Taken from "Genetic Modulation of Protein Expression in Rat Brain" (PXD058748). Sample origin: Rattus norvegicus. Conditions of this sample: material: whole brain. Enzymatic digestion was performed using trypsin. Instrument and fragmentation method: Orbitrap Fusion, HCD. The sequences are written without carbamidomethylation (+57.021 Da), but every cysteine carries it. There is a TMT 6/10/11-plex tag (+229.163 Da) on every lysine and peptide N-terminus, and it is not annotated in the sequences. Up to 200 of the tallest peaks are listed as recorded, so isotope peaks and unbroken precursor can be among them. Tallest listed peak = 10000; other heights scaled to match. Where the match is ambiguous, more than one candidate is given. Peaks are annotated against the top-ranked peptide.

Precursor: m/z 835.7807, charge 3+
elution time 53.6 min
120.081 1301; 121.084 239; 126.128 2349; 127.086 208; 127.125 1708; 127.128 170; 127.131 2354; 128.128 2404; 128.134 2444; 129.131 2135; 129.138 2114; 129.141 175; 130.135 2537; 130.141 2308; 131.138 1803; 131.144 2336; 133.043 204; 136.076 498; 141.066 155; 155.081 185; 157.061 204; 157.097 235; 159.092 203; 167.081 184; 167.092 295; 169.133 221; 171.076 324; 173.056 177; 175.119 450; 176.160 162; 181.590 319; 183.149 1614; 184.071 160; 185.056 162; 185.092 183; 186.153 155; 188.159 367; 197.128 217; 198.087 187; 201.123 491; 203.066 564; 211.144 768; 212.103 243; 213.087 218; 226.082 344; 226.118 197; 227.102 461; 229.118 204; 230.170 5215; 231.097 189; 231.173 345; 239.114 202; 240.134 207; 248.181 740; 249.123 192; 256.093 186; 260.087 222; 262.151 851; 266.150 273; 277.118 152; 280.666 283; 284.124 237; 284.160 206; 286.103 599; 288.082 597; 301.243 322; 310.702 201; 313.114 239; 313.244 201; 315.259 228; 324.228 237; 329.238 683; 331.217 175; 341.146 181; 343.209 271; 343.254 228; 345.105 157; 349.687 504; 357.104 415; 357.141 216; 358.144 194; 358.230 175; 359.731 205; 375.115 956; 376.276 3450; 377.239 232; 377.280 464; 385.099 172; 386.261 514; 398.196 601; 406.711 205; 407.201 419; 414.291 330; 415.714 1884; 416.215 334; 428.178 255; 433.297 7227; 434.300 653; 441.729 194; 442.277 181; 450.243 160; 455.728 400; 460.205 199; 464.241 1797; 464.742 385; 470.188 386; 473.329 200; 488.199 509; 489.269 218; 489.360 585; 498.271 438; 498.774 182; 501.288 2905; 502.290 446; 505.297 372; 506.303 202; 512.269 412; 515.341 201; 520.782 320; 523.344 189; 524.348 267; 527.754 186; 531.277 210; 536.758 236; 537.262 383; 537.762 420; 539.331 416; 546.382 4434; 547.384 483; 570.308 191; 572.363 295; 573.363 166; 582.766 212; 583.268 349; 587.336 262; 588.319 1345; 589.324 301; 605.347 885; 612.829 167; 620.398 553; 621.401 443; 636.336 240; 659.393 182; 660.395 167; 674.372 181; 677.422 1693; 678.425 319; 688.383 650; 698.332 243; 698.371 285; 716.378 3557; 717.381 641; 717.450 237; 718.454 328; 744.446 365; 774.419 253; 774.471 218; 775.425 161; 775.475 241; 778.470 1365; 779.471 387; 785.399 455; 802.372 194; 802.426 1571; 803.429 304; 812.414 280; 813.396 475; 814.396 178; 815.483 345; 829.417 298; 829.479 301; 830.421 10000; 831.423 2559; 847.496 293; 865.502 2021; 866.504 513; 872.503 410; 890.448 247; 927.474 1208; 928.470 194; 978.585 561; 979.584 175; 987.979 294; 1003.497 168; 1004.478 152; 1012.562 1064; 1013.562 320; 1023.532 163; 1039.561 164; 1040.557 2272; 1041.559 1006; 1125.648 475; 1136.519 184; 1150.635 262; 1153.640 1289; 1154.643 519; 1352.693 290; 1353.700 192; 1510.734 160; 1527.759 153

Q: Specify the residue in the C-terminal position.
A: Lysine, written K.

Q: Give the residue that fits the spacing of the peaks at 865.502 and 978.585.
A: Here the gap is 113.083, a match for leucine or isoleucine (L/I) with its residue mass of 113.084.

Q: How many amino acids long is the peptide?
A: The peptide has 20 residues.

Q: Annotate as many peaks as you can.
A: 376.28 -> y1+; 433.30 -> y2+; 546.38 -> y3+; 677.42 -> y4+; 778.47 -> y5+; 865.50 -> y6+; 978.59 -> y7+; 1150.64 -> y9+; 1352.69 -> y11+; 329.24 -> b1+; 386.26 -> b2+; 501.29 -> b3+; 588.32 -> b4+; 716.38 -> b5+; 830.42 -> b6+; 927.47 -> b7+; 1040.56 -> b8+; 1153.64 -> b9+; 1527.76 -> b13+; 847.50 -> y6-H2O+; 570.31 -> b4-H2O+; 698.37 -> b5-H2O+; 812.41 -> b6-H2O+; 813.40 -> b6-NH3+; 1023.53 -> b8-NH3+; 1510.73 -> b13-NH3+; 301.24 -> a1+; 688.38 -> a5+; 802.43 -> a6+; 1012.56 -> a8+; 1125.65 -> a9+; 173.06 -> int GD; 183.15 -> int PL-CO; 185.06 -> int DS-H2O; 201.12 -> int LS; 203.07 -> int DS; 211.14 -> int PL; 212.10 -> int NP; 229.12 -> int DL; 260.09 -> int GDS; 288.08 -> int DGD; 324.23 -> int PLL; 375.12 -> int SDGD; 230.17 -> cleaved tag; 126.13 -> reporter; 127.13 -> reporter; 127.13 -> reporter; 127.13 -> reporter; 128.13 -> reporter; 128.13 -> reporter; 129.13 -> reporter; 129.14 -> reporter; 129.14 -> reporter; 130.14 -> reporter; 130.14 -> reporter; 131.14 -> reporter; 131.14 -> reporter; 231.17 -> cleaved tag iso1; 377.28 -> y1+ iso1; 434.30 -> y2+ iso1; 502.29 -> b3+ iso1; 547.38 -> y3+ iso1; 589.32 -> b4+ iso1; 678.43 -> y4+ iso1; 717.38 -> b5+ iso1; 779.47 -> y5+ iso1; 803.43 -> a6+ iso1; 814.40 -> b6-NH3+ iso1; 831.42 -> b6+ iso1; 866.50 -> y6+ iso1; 928.47 -> b7+ iso1; 979.58 -> y7+ iso1; 1013.56 -> a8+ iso1; 1041.56 -> b8+ iso1; 1154.64 -> b9+ iso1; 1353.70 -> y11+ iso1

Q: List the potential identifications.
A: VGDSQNPLLSDGDLSTMIGK, high
Further peaks fit a co-eluting peptide: LATGSDDNCAAFFEGPPFK [z=3] - 414.29 -> b2+; 515.34 -> b3+; 523.34 -> y2+; 572.36 -> b4+; 620.40 -> y3+; 659.39 -> b5+; 717.45 -> y4+; 774.42 -> b6+; 774.47 -> y5+